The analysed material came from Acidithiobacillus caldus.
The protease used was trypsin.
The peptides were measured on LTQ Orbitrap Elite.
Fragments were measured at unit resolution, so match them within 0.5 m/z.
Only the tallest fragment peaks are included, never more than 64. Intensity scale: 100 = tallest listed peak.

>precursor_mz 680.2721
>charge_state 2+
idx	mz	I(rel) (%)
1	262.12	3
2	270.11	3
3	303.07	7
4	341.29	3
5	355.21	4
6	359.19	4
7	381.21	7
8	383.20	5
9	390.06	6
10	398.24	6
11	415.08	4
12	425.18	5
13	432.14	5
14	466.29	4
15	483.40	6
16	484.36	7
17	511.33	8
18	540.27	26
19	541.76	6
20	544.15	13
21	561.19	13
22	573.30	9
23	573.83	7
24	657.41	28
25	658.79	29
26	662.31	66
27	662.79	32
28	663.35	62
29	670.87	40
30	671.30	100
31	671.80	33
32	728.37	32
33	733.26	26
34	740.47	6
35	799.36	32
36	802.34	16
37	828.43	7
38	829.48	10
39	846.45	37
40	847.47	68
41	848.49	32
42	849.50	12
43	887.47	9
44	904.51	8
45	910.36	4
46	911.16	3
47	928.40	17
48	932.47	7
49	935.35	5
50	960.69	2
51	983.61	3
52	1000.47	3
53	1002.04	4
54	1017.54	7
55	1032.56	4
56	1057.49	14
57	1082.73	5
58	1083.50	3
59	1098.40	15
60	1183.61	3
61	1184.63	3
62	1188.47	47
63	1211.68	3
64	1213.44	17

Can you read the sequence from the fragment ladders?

At charge 2+, a precursor m/z of 680.2721 gives a neutral mass of 1358.530 Da.

y series, read from the C-terminus, beginning at water plus a proton (19.018):
y2 262.12: +243.10 = a gap that fits D + K/Q, or E + N, or G + W, or R + S (order open)
y3 425.18: +163.06 = Y
y4 540.27: +115.09 = D
y6 728.37: +188.10 = a gap that fits G + M, or S + T (order open)
y7 799.36: +70.99 = A
y8 928.40: +129.04 = E
y9 1057.49: +129.09 = E
y10 1188.47: +130.98 = M
Going from the last y ion to the whole peptide (MH+): 171.07 = a gap that fits G + N (order open)

We read the b series from the N-terminus, starting from a proton (1.007):
b? 303.07: +302.06 = an unassigned stretch
b? 432.14: +129.07 = E
b? 561.19: +129.05 = E
b? 733.26: +172.07 = a gap that fits A + T, or D + G (order open)
b? 935.35: +202.09 = a gap that fits A + M, or D + S, or T + T (order open)
b? 1098.40: +163.05 = Y
b? 1213.44: +115.04 = D
From: last b ion; to: whole peptide (MH+ - H2O); difference: 128.09 = K/Q

The complement of y 728.37 lies 101.09 from b 733.26: T
The complement of y 540.27 lies 87.01 from b 733.26: S

Partial sequence: [171.07 Da]MEEATSDYD(K/Q).

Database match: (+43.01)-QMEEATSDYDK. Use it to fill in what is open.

171.07 = (+43.01)-Q (calculated 171.064)
Its calculated mass is 1358.530 Da, and the precursor gives 1358.530.

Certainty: 0.90
Assigned peaks: 671.30 = p-H2O++; 1188.47 = y_10; 799.36 = y_7; 728.37 = y_6; 540.27 = y_4; 733.26 = b_6; 1213.44 = b_10; 928.40 = y_8; 802.34 = b_7-H2O; 1098.40 = b_9; 1057.49 = y_9; 561.19 = b_4; 544.15 = b_4-NH3; 303.07 = b_2; 935.35 = b_8; 425.18 = y_3; 432.14 = b_3; 415.08 = b_3-NH3; 910.36 = y_8-H2O; 262.12 = y_2